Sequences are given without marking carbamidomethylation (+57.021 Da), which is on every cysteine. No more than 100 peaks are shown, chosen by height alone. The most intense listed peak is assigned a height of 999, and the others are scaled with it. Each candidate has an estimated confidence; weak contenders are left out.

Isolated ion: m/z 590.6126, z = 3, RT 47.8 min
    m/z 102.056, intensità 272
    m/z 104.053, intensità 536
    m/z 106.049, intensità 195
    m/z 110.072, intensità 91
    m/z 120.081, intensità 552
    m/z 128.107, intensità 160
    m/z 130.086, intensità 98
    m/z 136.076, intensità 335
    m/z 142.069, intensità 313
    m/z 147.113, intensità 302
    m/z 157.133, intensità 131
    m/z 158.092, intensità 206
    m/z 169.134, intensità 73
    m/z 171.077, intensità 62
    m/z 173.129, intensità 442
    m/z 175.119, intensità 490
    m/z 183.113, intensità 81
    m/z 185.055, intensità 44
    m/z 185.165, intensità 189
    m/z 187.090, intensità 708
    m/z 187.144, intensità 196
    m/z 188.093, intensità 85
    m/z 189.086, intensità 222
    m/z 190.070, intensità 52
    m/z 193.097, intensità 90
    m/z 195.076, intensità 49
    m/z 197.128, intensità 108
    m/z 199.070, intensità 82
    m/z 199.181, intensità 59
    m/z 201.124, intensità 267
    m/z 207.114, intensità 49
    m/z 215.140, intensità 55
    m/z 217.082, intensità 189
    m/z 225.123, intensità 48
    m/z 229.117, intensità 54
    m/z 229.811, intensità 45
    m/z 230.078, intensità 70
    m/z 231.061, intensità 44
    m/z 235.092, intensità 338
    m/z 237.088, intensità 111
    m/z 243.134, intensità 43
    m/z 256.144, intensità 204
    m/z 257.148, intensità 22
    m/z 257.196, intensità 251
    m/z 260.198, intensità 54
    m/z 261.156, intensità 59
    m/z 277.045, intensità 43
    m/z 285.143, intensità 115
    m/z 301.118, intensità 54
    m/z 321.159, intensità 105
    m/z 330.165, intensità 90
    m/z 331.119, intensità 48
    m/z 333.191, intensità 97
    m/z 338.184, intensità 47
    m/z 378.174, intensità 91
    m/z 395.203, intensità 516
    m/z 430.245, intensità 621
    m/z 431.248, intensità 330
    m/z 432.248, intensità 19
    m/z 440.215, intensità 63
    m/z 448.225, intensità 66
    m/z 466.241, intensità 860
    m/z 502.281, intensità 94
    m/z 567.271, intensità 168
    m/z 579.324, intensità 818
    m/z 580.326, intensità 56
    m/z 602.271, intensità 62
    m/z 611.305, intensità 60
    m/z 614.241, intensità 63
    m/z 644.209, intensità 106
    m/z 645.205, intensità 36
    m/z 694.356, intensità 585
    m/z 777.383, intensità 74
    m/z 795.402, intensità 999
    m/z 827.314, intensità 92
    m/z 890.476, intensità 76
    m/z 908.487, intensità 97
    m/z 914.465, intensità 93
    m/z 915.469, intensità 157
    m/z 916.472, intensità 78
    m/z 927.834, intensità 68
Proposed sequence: VTDDNSETLTDLAGYR
Estimated confidence: 0.99
Modifications: none
Chemical formula: C73H116N20O31
Theoretical neutral mass: 1768.8115 Da
Intensity explained: 50%
Protein match: Trans-2-enoyl-CoA reductase [NADH] (fabV, S5ZPF0)
Protein positions: 357-372
Stretches of unproven order: V1-T2, D3-T8
Assigned peaks: 102.056 -> E immonium, 136.076 -> Y immonium, 158.092 -> y_1-NH3, 173.129 -> a_2, 175.119 -> y_1, 183.113 -> b_2-H2O, 187.144 -> int(TL-CO), 189.086 -> int(TD-CO), 197.128 -> int(TL-H2O), 199.070 -> int(TD-H2O), 201.124 -> b_2, 215.140 -> int(TL), 217.082 -> int(TD), 229.117 -> int(DL), 230.078 -> int(DN), 231.061 -> int(DD), 321.159 -> y_2-NH3, 330.165 -> int(LTD), 338.184 -> y_2, 378.174 -> y_3-NH3, 395.203 -> y_3, 466.241 -> y_4, 579.324 -> y_5, 580.326 -> y_5 isotope, 614.241 -> b_6-H2O, 694.356 -> y_6, 777.383 -> y_7-H2O, 795.402 -> y_7, 890.476 -> y_8-H2O, 908.487 -> y_8

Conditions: Experimental condition: organism: Treponema pedis; material: cell pellet. The digest was prepared with trypsin. The mass spectrometer was Q Exactive.